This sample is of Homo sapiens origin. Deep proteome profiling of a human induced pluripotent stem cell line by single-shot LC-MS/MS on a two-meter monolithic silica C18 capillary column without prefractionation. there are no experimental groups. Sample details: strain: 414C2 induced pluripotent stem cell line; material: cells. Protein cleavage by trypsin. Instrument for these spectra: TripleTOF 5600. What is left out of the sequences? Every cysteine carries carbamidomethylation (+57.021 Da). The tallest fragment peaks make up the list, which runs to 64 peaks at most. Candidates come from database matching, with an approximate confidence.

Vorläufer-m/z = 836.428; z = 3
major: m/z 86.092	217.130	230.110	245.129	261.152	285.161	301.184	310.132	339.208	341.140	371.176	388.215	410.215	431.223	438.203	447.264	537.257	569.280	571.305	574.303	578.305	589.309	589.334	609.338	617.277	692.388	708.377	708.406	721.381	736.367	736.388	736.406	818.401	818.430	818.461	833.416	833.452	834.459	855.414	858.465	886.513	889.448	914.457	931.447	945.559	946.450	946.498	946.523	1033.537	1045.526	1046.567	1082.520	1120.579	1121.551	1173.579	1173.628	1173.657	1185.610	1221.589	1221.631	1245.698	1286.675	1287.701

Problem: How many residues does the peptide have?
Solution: Peptide length = 23 residues.

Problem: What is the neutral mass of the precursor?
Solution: By the relation M = (m/z − 1.00728) × 3, M is 2506.262 Da.

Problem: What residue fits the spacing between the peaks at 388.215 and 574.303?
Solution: The separation is 186.088, consistent with tryptophan (W) at residue mass 186.079.

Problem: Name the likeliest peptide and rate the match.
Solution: [Gln->pyro-Glu]-QLLHNFPPDQLTSSGAPFWSGPK (confidence 0.99)

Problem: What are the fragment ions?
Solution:
- y3 +GPK, 301.184
- y4 +S, 388.215
- y5 +W, 574.303
- y7 +PF, 818.430
- y8 +A, 889.448
- y12, 1221.589
- b5, 589.309
- b6 +F, 736.388
- b7 +P, 833.416
- b9 +PD, 1045.526
- b10 +Q, 1173.579
- b11 +L, 1286.675
- b5-H2O, 571.305
- int. PPDQ, 438.203

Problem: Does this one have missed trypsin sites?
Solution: Count: 0.

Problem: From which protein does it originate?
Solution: Ubiquitin-like modifier-activating enzyme 1 (UBA1, P22314), residues 724 to 746.

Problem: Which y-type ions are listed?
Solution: y3, y4, y5, y7, y8 and y12.